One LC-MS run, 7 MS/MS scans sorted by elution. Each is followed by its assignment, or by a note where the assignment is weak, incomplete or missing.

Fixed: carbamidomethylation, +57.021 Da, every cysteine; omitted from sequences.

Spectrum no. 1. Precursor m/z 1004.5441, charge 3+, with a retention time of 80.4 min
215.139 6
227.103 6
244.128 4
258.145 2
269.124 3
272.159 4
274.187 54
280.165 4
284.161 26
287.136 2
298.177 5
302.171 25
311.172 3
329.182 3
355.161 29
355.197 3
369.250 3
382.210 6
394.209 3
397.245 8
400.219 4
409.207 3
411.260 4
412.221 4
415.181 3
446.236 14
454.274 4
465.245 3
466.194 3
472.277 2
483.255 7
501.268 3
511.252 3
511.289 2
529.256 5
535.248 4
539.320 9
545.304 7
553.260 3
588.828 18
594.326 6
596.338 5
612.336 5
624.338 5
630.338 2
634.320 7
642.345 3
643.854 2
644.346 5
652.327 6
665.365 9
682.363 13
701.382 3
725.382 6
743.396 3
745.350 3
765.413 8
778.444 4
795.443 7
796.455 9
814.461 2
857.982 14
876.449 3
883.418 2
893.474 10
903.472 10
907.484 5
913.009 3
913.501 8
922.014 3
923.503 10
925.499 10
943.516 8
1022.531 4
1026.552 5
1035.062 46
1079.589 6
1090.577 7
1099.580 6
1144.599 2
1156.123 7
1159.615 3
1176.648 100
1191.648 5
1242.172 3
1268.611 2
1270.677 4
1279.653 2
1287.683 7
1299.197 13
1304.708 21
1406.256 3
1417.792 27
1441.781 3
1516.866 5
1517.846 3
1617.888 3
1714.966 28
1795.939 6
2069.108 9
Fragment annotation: 1176.648 -> y11+; 274.187 -> y2+; 1035.062 -> y19++; 355.161 -> internal PEQ; 1714.966 -> y16+; 1417.792 -> y13+; 284.161 -> b3-H2O+; 302.171 -> b3+; 1304.708 -> y12+; 588.828 -> y11++; 446.236 -> y4+; 857.982 -> y16++; 682.363 -> y6+; 1299.197 -> y25++; 925.499 -> b10-H2O+; 923.503 -> y8+; 539.320 -> internal PTVLQ; 796.455 -> b9-H2O+; 2069.108 -> y19+; 397.245 -> b4-H2O+; 913.501 -> y17-NH3++; 943.516 -> b10+; 1287.683 -> y12-NH3+; 545.304 -> y5+; 795.443 -> y7+; 1156.123 -> y21++; 1090.577 -> y20-H2O++; 1079.589 -> y10+; 227.103 -> internal EP; 652.327 -> internal PEQPTV; 215.139 -> internal TL; 1099.580 -> y20++; 382.210 -> internal QPGV; 1026.552 -> y19-NH3++; 612.336 -> b7-H2O+; 644.346 -> y12-NH3++; 298.177 -> internal PTV; 1191.648 -> y22++; 1516.866 -> y14+; 411.260 -> internal PTVL; 1270.677 -> y24++; 280.165 -> internal PTV-H2O; 272.159 -> internal TLG; 913.009 -> y17-H2O++; 701.382 -> b8+; 922.014 -> y17++; 1617.888 -> y15+; 553.260 -> internal PEQPT; 1242.172 -> y23++; 1159.615 -> y11-NH3+; 1406.256 -> y27++; 329.182 -> internal TLGG; 472.277 -> b5+; 287.136 -> internal GGTA; 630.338 -> b7+; 511.289 -> b6-H2O+; 814.461 -> b9+; 1279.653 -> b13-H2O+; 643.854 -> y12-H2O++
First choice: TVTLGGTALEPEQPTVLQPGVQLHVGDVR 99%
Elemental formula: C132H219N37O43

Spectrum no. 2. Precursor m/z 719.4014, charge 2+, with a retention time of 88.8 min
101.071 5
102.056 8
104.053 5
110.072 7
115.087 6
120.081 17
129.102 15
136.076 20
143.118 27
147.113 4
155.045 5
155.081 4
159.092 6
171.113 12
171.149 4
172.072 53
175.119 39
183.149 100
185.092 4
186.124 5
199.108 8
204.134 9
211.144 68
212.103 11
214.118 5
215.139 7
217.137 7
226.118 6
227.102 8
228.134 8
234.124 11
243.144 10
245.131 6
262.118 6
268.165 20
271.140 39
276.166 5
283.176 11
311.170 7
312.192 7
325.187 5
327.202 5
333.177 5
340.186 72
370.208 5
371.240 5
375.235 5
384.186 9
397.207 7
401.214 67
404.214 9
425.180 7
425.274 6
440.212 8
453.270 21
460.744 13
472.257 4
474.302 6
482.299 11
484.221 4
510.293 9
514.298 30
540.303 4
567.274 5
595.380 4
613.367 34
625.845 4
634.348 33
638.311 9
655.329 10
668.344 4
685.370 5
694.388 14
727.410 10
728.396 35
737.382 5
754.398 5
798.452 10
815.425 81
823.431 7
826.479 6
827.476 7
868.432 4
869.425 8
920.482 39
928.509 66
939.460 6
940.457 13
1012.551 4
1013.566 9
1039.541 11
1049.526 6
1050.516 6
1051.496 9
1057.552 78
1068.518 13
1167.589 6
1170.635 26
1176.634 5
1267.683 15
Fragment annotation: 815.425 -> y7+; 1057.552 -> y9+; 340.186 -> internal PLE; 401.214 -> y3+; 928.509 -> y8+; 175.119 -> y1+; 728.396 -> y6+; 613.367 -> y5+; 634.348 -> y11++; 514.298 -> y4+; 143.118 -> a2+; 1170.635 -> y10+; 453.270 -> internal LPLE; 268.165 -> b3+; 1267.683 -> y11+; 171.113 -> b2+; 1039.541 -> y9-H2O+; 482.299 -> a5+; 655.329 -> internal PLELSD; 384.186 -> y3-NH3+; 510.293 -> b5+; 102.056 -> imm E; 540.303 -> internal PLELS
First choice: GLPLELSDVLPER 70%; GLPLELSDVIPER 30%
These differ only by I and L, which have the same mass.
Probable second peptide in the scan: GNVVQAMVAYAEGK [z=2] - 147.113 -> y1+; 172.072 -> b2+; 204.134 -> y2+; 271.140 -> b3+; 333.177 -> y3+; 370.208 -> b4+; 404.214 -> y4+; 567.274 -> y5+; 638.311 -> y6+; 737.382 -> y7+; 939.460 -> y9+

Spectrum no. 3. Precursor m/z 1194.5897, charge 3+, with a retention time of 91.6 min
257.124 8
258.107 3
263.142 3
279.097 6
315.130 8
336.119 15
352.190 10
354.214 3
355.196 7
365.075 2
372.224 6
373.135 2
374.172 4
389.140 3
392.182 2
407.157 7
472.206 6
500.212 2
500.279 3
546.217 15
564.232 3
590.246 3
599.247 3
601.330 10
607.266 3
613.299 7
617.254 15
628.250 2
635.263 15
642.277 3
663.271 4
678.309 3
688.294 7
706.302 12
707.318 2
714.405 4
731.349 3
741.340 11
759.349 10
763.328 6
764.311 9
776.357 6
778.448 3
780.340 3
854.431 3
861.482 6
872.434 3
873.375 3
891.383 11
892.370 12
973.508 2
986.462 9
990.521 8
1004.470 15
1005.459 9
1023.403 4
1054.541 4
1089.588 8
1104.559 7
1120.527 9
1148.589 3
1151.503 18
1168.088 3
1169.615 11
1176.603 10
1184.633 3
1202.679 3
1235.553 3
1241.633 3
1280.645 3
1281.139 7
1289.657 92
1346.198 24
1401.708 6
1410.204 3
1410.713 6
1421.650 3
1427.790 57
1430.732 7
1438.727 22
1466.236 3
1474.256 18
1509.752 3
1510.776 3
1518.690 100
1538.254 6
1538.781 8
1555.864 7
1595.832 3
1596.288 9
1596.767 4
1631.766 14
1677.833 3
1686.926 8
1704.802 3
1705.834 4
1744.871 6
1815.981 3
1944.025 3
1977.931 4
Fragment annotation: 1289.657 -> y22++; 1427.790 -> y12+; 1346.198 -> y23++; 1438.727 -> y25++; 1474.256 -> y26++; 336.119 -> internal YDG; 617.254 -> b6-H2O+; 635.263 -> b6+; 1004.470 -> b10+; 546.217 -> b5-H2O+; 706.302 -> b7+; 891.383 -> b9+; 1176.603 -> y20++; 601.330 -> y5+; 986.462 -> b10-H2O+; 990.521 -> y8+; 1089.588 -> y9+; 315.130 -> internal DGAA; 1686.926 -> y14+; 257.124 -> internal QQ; 688.294 -> b7-H2O+; 1281.139 -> y22-NH3++; 1555.864 -> y13+; 355.196 -> y3-NH3+; 407.157 -> internal YDGA; 1104.559 -> y18++; 279.097 -> internal YD; 1538.254 -> y28++; 372.224 -> y3+; 763.328 -> b8+; 1401.708 -> y24-NH3++; 861.482 -> y7+; 472.206 -> internal PEGST; 1410.713 -> y24++ isotope; 374.172 -> b3-H2O+; 714.405 -> y6+; 1596.767 -> b29-H2O++; 564.232 -> b5+; 354.214 -> y3-H2O+; 500.279 -> y4+; 1202.679 -> y10+; 873.375 -> b9-H2O+; 1509.752 -> y27++; 678.309 -> a7+; 258.107 -> internal EQ; 1410.204 -> y24++; 778.448 -> y13++; 1944.025 -> y16+; 1280.645 -> y22-H2O++; 1168.088 -> y20-NH3++; 973.508 -> y8-NH3+; 392.182 -> b3+
First choice: EVYDGAAGQLPEGSTYEQMKPQIVEFLTQQPK 99%
Elemental formula: C159H245N39O53S
Probable second peptide in the scan: VASDDGTLLPWDGETMGELEVR [z=2] - 759.349 -> b8+; 872.434 -> b9+; 1120.527 -> y10+; 1235.553 -> y11+; 1518.690 -> y13+; 1631.766 -> y14+

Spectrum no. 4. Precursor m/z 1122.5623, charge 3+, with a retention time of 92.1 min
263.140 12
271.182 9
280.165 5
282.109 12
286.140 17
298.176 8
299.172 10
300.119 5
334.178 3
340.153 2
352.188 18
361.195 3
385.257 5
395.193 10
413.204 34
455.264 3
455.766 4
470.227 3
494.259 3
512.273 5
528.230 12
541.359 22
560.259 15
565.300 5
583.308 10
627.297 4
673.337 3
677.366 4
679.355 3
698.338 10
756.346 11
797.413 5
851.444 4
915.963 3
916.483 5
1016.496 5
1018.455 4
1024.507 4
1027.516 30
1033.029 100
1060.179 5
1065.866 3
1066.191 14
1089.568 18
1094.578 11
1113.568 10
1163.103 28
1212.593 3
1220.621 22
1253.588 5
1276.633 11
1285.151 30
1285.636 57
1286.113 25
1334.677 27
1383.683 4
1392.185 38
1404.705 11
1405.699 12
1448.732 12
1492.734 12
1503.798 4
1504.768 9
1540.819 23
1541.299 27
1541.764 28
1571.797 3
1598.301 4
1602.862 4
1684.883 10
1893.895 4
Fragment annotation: 1033.029 -> y18++; 1392.185 -> y24++; 413.204 -> internal DPSL; 1285.151 -> y22++; 1027.516 -> y27+++; 1163.103 -> y20++; 1334.677 -> y23++; 1220.621 -> y21++; 541.359 -> y4+; 1089.568 -> y19++; 286.140 -> b3+; 1448.732 -> y25++; 282.109 -> internal DPS-H2O; 1276.633 -> y22-NH3++; 698.338 -> b7+; 583.308 -> b6+; 1684.883 -> y15-NH3+; 271.182 -> y4++; 298.176 -> internal PSL; 300.119 -> internal DPS; 512.273 -> internal PSLDV; 385.257 -> y3+; 797.413 -> b8+; 280.165 -> internal PSL-H2O; 565.300 -> b6-H2O+; 1383.683 -> y24-NH3++; 1598.301 -> y28++; 1024.507 -> y18-NH3++; 851.444 -> y15++; 1065.866 -> y28+++; 915.963 -> y16++; 470.227 -> b5+; 455.264 -> y8++
First choice: AVDPSLDVEDFIPHEYNLEVSSPGVDRPLR 99%
Elemental formula: C149H229N39O50

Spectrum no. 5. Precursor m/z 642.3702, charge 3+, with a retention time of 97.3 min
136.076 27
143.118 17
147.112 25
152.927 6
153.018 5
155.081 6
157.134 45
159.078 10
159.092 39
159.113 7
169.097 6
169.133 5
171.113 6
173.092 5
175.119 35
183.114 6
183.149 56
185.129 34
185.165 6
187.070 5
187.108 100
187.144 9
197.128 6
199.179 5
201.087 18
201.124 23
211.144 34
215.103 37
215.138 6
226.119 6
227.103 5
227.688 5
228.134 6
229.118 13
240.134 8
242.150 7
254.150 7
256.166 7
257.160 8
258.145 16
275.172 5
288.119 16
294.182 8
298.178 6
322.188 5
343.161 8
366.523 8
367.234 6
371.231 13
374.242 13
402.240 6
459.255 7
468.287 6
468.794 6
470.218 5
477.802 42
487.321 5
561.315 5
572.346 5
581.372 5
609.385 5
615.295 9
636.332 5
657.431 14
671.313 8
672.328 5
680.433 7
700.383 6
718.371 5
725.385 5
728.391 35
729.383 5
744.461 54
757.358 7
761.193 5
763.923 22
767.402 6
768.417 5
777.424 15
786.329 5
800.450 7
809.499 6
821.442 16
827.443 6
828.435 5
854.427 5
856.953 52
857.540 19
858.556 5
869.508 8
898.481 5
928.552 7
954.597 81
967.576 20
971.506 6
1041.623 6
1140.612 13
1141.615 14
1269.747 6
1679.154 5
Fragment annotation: 954.597 -> y9+; 744.461 -> y7+; 157.134 -> a2+; 477.802 -> y9++; 185.129 -> b2+; 147.112 -> y1+; 857.540 -> y8+; 258.145 -> y2-NH3+; 288.119 -> internal AES; 657.431 -> y6+; 371.231 -> internal LSGL; 374.242 -> y3+; 257.160 -> y2-H2O+; 256.166 -> b3+; 468.794 -> y9-H2O++; 971.506 -> b10+; 298.178 -> internal PLS; 487.321 -> y4+; 854.427 -> b9-H2O+; 275.172 -> y2+; 725.385 -> b8-H2O+
First choice: ALAESISAEVPLSGLLVQK 99%
Elemental formula: C86H149N21O28
Probable second peptide in the scan: DVADAGEDIIKEVLGPSAK [z=3] - 215.103 -> b2+; 459.255 -> y5+; 800.450 -> y8+; 928.552 -> y9+; 1041.623 -> y10+; 1269.747 -> y12+

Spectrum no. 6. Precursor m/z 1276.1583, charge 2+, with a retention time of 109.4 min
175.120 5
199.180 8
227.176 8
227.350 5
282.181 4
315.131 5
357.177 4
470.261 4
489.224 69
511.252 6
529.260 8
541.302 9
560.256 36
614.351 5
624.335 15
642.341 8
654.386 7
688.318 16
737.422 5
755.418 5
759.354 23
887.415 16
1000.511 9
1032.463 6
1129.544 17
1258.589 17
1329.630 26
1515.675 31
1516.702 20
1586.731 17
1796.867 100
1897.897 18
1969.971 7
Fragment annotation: 1796.867 -> y16+; 489.224 -> y4+; 560.256 -> y5+; 1515.675 -> y13+; 1329.630 -> y12+; 759.354 -> y7+; 1897.897 -> y17+; 1258.589 -> y11+; 1586.731 -> y14+; 1129.544 -> y10+; 887.415 -> y8+; 688.318 -> y6+; 1000.511 -> y9+; 227.176 -> b2+; 199.180 -> a2+; 654.386 -> b7+; 737.422 -> b8-H2O+; 315.131 -> internal GGEA; 175.120 -> y1+; 755.418 -> b8+; 282.181 -> internal PLA; 357.177 -> internal LGGE
First choice: LILGGEATPLAWAEELQAQAPGCR 99%
Elemental formula: C112H179N31O35S

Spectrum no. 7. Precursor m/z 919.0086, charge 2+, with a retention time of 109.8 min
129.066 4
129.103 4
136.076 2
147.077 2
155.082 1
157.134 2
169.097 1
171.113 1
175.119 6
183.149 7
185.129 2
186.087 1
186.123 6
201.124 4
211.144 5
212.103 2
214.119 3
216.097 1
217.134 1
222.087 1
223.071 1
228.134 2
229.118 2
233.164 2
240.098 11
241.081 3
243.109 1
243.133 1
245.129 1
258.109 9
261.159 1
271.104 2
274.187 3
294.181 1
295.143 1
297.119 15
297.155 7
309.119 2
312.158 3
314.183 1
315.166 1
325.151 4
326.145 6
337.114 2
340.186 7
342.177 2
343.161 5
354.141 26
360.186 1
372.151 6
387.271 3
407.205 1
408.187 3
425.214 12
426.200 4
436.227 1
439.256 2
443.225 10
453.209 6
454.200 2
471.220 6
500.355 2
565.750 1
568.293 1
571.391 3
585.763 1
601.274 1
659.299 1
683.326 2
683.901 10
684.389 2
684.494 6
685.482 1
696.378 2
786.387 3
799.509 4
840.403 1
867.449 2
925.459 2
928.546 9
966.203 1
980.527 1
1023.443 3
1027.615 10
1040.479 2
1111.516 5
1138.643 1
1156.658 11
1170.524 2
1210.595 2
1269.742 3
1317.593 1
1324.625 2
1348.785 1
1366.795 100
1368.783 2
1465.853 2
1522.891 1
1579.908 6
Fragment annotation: 1366.795 -> y12+; 354.141 -> b4-H2O+; 297.119 -> b3-H2O+; 1156.658 -> y10+; 240.098 -> b2-H2O+; 683.901 -> y12++; 443.225 -> a5+; 1027.615 -> y9+; 928.546 -> y8+; 258.109 -> b2+; 183.149 -> internal PL-CO; 340.186 -> internal PLE; 372.151 -> b4+; 471.220 -> b5+; 175.119 -> y1+; 453.209 -> b5-H2O+; 1579.908 -> y15+; 211.144 -> internal PL; 799.509 -> y7+; 201.124 -> internal EV-CO; 214.119 -> internal GGV; 1269.742 -> y11+; 571.391 -> y5+; 387.271 -> y3+; 274.187 -> y2+; 241.081 -> b2-NH3+; 500.355 -> y4+; 439.256 -> internal VPLE; 185.129 -> internal LA; 157.134 -> internal LA-CO; 683.326 -> internal PLEVED; 229.118 -> internal EV; 342.177 -> internal QGGV; 1465.853 -> y13+; 1138.643 -> y10-H2O+; 1348.785 -> y12-H2O+; 1522.891 -> y14+; 186.087 -> internal QG; 243.109 -> internal QGG; 243.133 -> internal LE
First choice: EQGGVPLEVEDLALLVR 99%
Elemental formula: C81H137N21O27

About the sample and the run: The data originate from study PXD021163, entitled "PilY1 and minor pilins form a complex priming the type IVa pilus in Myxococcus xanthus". Organism: Myxococcus xanthus DK 1622. Conditions of this sample: strain: DK1622 derivative. The proteins had been digested by trypsin. The instrument used was Q Exactive.